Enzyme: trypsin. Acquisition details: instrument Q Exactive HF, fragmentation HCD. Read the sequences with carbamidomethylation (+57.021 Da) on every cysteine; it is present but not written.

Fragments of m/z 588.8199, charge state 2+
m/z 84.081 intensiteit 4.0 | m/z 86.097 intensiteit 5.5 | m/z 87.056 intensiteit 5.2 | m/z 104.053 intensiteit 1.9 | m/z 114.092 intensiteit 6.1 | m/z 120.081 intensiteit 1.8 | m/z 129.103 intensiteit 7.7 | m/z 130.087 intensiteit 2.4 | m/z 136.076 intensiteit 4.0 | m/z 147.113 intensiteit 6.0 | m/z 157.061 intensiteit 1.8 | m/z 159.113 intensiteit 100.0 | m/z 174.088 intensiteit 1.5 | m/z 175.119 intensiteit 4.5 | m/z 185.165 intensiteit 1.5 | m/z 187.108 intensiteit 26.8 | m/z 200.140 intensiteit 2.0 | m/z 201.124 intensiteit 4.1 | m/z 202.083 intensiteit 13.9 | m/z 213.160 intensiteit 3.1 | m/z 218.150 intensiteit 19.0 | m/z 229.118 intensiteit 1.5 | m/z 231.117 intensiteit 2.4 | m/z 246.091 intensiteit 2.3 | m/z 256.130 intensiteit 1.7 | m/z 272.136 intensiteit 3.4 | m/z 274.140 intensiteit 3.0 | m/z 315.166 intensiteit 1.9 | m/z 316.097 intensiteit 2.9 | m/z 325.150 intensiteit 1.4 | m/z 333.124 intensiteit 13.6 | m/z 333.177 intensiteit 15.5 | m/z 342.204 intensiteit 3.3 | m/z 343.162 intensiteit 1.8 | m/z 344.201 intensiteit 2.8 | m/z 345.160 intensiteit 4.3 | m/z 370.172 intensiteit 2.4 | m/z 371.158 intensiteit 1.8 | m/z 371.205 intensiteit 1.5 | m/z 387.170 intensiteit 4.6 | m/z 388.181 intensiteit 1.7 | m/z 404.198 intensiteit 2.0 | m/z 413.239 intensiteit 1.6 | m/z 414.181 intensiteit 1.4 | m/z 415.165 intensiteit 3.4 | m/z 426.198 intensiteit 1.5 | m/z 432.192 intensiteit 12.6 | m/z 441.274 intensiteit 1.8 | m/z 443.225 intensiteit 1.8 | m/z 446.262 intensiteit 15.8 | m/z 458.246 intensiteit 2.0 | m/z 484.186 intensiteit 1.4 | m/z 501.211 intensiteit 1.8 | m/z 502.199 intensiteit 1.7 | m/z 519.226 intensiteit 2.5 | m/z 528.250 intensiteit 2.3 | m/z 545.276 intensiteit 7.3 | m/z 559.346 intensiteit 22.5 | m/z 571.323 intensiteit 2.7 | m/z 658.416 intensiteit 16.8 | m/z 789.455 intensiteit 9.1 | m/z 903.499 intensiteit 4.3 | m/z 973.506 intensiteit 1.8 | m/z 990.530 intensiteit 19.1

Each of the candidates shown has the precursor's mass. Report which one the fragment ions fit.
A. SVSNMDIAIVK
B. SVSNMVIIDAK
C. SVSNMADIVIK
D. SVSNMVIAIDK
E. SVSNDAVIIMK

SVSNMVIIDAK (B). A count of matched b and y ions gives 9 for A, 13 for B, 9 for C, 11 for D and 7 for E.

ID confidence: 99%
Fragment assignments: K-NH3 immonium (84.081), L/I immonium (86.097), N immonium (87.056), M immonium (104.053), y(1)-H2O (129.103), y(1)-NH3 (130.087), y(1) (147.113), a(2) (159.113), SN-CO internal (174.088), VI-CO internal (185.165), b(2) (187.108), y(2)-H2O (200.140), y(2)-NH3 (201.124), SN internal (202.083), VI internal (213.160), y(2) (218.150), ID internal (229.118), MV internal (231.117), NM internal (246.091), b(3)-H2O (256.130), b(3) (274.140), y(3)-H2O (315.166), SNM internal (333.124), y(3) (333.177), IID internal (342.204), MVI internal (344.201), NMV internal (345.160), b(4)-H2O (370.172), b(4)-NH3 (371.158), b(4) (388.181), IIDA internal (413.239), VSNM internal (432.192), VIID internal (441.274), y(4) (446.262), NMVI internal (458.246), b(5)-H2O (501.211), b(5)-NH3 (502.199), b(5) (519.226), y(5) (559.346), y(6) (658.416), y(7) (789.455), y(8) (903.499), y(9)-NH3 (973.506), y(9) (990.530)